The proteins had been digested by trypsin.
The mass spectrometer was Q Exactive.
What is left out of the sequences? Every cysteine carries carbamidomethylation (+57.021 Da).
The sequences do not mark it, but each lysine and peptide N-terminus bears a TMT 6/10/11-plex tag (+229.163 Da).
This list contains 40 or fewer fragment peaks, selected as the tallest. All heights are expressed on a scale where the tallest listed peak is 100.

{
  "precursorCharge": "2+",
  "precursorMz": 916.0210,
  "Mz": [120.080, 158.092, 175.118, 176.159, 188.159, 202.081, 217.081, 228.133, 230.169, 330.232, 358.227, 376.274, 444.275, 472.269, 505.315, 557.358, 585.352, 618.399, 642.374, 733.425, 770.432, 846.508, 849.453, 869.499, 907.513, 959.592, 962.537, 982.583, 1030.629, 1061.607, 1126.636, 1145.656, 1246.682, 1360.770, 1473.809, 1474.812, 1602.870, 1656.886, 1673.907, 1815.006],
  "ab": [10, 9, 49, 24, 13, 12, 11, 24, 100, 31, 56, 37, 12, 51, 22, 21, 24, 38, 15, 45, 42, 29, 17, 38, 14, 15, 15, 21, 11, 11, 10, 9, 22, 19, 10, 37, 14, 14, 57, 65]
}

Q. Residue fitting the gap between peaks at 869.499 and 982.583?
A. Measured gap 113.084 versus residue mass 113.084: a match to leucine or isoleucine (L/I).

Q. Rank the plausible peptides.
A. QNLGQVISGIQAFAR [99%]

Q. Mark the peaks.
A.
immonium F	120.080
y1-NH3	158.092
y1	175.118
internal-NL	228.133
cleaved tag	230.169
a1	330.232
b1	358.227
a2	444.275
b2	472.269
a3	557.358
b3	585.352
b4	642.374
b5	770.432
y8	849.453
b6	869.499
prec-NH3++	907.513
y9	962.537
b7	982.583
y10	1061.607
b9	1126.636
y12	1246.682
y14	1473.809

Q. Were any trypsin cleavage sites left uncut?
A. No.

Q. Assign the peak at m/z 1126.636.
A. m/z 1126.636 corresponds to b9, i.e. the first 9 residues (QNLGQVISG), charge 1+.